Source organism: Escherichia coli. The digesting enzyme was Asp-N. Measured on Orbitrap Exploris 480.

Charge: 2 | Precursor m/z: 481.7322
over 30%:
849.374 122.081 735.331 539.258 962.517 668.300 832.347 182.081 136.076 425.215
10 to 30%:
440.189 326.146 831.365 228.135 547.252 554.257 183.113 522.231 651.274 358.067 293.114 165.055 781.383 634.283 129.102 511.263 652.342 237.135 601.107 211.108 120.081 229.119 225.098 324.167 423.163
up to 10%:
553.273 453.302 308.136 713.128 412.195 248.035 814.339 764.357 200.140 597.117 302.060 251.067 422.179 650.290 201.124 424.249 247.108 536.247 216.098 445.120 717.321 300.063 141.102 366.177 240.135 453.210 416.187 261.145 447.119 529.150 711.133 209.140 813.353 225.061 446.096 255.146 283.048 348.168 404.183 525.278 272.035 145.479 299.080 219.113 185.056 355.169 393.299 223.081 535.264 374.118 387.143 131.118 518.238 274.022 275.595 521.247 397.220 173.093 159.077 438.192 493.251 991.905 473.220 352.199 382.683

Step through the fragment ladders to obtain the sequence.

Converting the precursor at m/z 481.7322 (2+) to neutral mass gives 961.450 Da.

Reading from the C-terminal end, the y series starts at water plus a proton (19.018):
y1 182.081: +163.063 = Y
y? 547.252: +365.171 = a stretch that the mass alone does not identify
y? 634.283: +87.031 = S
y? 735.331: +101.048 = T
y? 849.374: +114.043 = N
Taking the last y ion from MH+ leaves 113.08 = L/I

b series, read from the N-terminus, beginning at a proton (1.007):
b2 228.135: +227.128 = a gap consistent with A + R, or L/I + N, or Q + V
b? 553.273: +325.138 = a stretch that the mass alone does not identify
b? 652.342: +99.069 = V
b? 781.383: +129.041 = E
How far from the last b ion to MH+ minus water? 163.06 = Y

b 553.273 plus y 547.252 differs from the neutral mass plus two protons by 137.06 = H

The peptide INTSHVEY is the match, with a theoretical mass of 961.451 Da. The steps do not tell L from I, so the letters chosen there are not shown by the ladders.

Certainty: 99%
Matched peaks: 182.081 (y1), 547.252 (y4), 634.283 (y5), 735.331 (y6), 849.374 (y7), 228.135 (b2), 553.273 (b5), 652.342 (b6), 781.383 (b7), 293.114 (y2-18), 717.321 (y6-18), 831.365 (y7-18), 832.347 (y7-17), 416.187 (y7-18^2), 211.108 (b2-17), 535.264 (b5-18), 536.247 (b5-17), 764.357 (b7-17), 382.683 (b7-17^2), 200.140 (a2), 525.278 (a5), 473.220 (precursor-17^2), 308.136 (TSH-18 internal), 324.167 (SHV internal), 326.146 (TSH internal), 348.168 (HVE-18 internal), 366.177 (HVE internal), 425.215 (TSHV internal), 440.189 (NTSH internal), 453.210 (SHVE internal), 136.076 (immonium Y)